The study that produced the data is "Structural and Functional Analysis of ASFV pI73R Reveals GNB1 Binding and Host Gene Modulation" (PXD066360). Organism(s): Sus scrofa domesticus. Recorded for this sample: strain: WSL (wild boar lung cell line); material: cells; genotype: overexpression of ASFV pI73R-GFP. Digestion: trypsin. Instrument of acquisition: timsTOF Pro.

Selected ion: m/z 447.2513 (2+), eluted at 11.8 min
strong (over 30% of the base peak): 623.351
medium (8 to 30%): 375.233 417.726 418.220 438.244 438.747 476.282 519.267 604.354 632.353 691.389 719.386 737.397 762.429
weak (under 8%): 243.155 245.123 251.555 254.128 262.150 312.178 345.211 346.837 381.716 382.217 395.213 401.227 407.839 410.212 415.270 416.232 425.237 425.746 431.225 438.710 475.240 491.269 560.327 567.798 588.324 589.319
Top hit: RNFTTVR
Estimated confidence: 98%
Modified residues: none
Matched intensity: 58%
Backbone bonds with an ion: 5 of 6
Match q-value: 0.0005
Organism: Sus scrofa
Observed mass: 892.488 Da
Explained peaks:
375.233 y3
476.282 y4
623.351 y5
312.178 y5 2+
737.397 y6
418.220 b3
519.267 b4
719.386 b6
254.128 b2-NH3
243.155 a2
491.269 a4
691.389 a6
438.244 precursor-H2O 2+